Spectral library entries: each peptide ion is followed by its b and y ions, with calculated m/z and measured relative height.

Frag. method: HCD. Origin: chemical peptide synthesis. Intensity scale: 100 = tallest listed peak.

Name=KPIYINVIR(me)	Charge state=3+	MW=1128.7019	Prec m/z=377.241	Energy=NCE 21
M/Z | rel_int | annotation
:-: | :-: | :-:
189.1346 | 28 | y1
201.1472 | 3 | y3 2+
226.1550 | 6 | b2
258.1686 | 3 | y4 2+
302.2187 | 77 | y2
339.2391 | 15 | b3
365.2183 | 6 | b6 2+
401.2871 | 37 | y3
502.3024 | 100 | b4
515.3300 | 46 | y4
615.3865 | 28 | b5
729.4294 | 28 | b6

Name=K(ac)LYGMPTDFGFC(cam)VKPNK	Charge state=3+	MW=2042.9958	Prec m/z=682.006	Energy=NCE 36
M/Z | rel_int | annotation
:-: | :-: | :-:
147.1128 | 28 | y1
261.1557 | 21 | y2
284.1969 | 58 | b2
358.2085 | 100 | y3
486.3035 | 52 | y4
504.2816 | 10 | b4
585.3719 | 13 | y5
635.3221 | 29 | b5
705.3477 | 64 | y12 2+
745.4025 | 30 | y6
892.4709 | 11 | y7
949.4924 | 56 | y8
1096.5608 | 31 | y9
1211.5878 | 31 | y10
1409.6882 | 29 | y12

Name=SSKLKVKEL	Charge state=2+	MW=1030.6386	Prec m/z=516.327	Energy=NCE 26
M/Z | rel_int | annotation
:-: | :-: | :-:
132.1019 | 14 | y1
175.0713 | 15 | b2
261.1445 | 13 | y2
303.1663 | 11 | b3
386.2580 | 23 | b7 2+
389.2395 | 23 | y3
416.2504 | 26 | b4
429.2946 | 30 | y7 2+
450.7793 | 100 | b8 2+
472.8106 | 16 | y8 2+
488.3079 | 17 | y4
616.4028 | 34 | y5
643.4138 | 32 | b6
729.4869 | 49 | y6
771.5087 | 26 | b7
857.5818 | 16 | y7

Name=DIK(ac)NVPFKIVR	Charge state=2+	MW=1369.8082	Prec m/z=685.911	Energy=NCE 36
M/Z | rel_int | annotation
:-: | :-: | :-:
175.1190 | 10 | y1
229.1183 | 6 | b2
274.1874 | 5 | y2
380.2474 | 4 | y6 2+
387.2714 | 5 | y3
399.2238 | 19 | b3
513.2667 | 5 | b4
515.3664 | 4 | y4
571.8558 | 8 | y9 2+
612.3351 | 5 | b5
662.4348 | 4 | y5
759.4875 | 100 | y6
858.5560 | 17 | y7
972.5989 | 42 | y8
1142.7045 | 16 | y9

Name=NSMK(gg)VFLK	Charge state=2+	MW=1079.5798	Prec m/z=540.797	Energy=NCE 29
M/Z | rel_int | annotation
:-: | :-: | :-:
147.1128 | 86 | y1
202.0822 | 47 | b2
260.1969 | 41 | y2
333.1227 | 13 | b3
374.7394 | 5 | y5 2+
407.2653 | 53 | y3
440.2597 | 20 | y6 2+
483.7757 | 61 | y7 2+
506.3337 | 69 | y4
575.2606 | 6 | b4
674.3290 | 7 | b5
748.4716 | 98 | y5
821.3975 | 9 | b6
879.5121 | 100 | y6
934.4815 | 7 | b7
966.5441 | 41 | y7